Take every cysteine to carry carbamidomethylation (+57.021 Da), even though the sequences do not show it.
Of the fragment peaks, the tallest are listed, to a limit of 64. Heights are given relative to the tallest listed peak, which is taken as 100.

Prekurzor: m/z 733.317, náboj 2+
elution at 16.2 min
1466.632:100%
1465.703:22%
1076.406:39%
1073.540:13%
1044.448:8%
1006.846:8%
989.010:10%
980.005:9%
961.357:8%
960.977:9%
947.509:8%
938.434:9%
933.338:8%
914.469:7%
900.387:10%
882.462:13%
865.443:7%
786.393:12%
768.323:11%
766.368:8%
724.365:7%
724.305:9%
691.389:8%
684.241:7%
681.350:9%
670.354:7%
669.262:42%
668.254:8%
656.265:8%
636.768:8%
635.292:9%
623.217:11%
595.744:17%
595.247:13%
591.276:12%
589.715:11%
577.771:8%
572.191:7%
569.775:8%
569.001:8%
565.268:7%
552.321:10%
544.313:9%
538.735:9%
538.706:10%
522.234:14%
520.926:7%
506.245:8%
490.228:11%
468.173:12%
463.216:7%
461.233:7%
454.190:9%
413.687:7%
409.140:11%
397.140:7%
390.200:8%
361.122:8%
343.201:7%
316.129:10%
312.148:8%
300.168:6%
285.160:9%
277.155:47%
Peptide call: YLIDEYM[Oxidation]MESR 0.95
Modifications: oxidation on M7 | Elemental formula: C63H96N14O22S2 | Calculated monoisotopic mass: 1464.6265 Da | Explained intensity: 24% | Bonds covered: 4 of 10 | From protein: Triacylglycerol lipase 4 (TGL4, P36165) | Residues: 240-250 | Protein's organism: Saccharomyces cerevisiae | Residues the ladder does not order: Y1-L2, D4-Y6, M8-R11
Explained peaks: 522.234 (y4); 669.262 (y5); 1076.406 (y8); 538.706 (y8++); 595.247 (y9++); 277.155 (b2); 724.305 (parent-H2O++); 595.744 (y9++ iso1)

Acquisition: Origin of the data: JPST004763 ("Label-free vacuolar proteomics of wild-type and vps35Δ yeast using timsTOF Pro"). Source organism: Saccharomyces cerevisiae. Experimental condition: strain: BY4741; material: isolated vacuoles; genotype: vps35 deletion; time: stationary phase. The enzyme used for digestion was trypsin. The data come from timsTOF Pro.